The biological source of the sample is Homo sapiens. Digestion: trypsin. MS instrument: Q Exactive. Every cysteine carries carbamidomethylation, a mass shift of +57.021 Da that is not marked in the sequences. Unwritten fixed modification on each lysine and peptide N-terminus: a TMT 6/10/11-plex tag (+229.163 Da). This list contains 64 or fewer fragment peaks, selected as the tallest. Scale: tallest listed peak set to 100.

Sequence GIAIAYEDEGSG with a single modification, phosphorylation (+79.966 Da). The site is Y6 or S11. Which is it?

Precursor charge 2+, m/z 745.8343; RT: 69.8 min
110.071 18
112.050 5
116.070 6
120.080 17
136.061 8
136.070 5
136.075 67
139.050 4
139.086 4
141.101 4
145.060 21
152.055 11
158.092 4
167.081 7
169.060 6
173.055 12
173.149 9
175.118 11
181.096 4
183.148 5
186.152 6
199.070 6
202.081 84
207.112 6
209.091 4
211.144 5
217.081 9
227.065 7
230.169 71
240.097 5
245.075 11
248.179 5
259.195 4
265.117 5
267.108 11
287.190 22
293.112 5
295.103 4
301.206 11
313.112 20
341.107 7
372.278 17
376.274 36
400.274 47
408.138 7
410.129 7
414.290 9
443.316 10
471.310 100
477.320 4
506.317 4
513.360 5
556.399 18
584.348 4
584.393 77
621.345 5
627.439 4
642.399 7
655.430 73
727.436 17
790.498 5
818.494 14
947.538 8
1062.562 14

Position of the modification: S11. Written out: GIAIAYEDEGS[+79.9663]G. When tested against b6 at 818.494, b7 at 947.538 and b8 at 1062.562, the placement at S11 holds and the placement at Y6 does not.

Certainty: 0.99
Identified fragments: immonium Y = 136.075, y2-H3PO4 = 145.060, y3-H3PO4 = 202.081, internal-ED-CO = 217.081, internal-ED-H2O = 227.065, tag ion = 230.169, internal-ED = 245.075, a1 = 259.195, internal-YE-CO = 265.117, b1 = 287.190, internal-YE = 293.112, a2 = 372.278, b2 = 400.274, internal-YED = 408.138, a3 = 443.316, b3 = 471.310, a4 = 556.399, b4 = 584.393, a5 = 627.439, b5 = 655.430, a6 = 790.498, b6 = 818.494, b7 = 947.538, b8 = 1062.562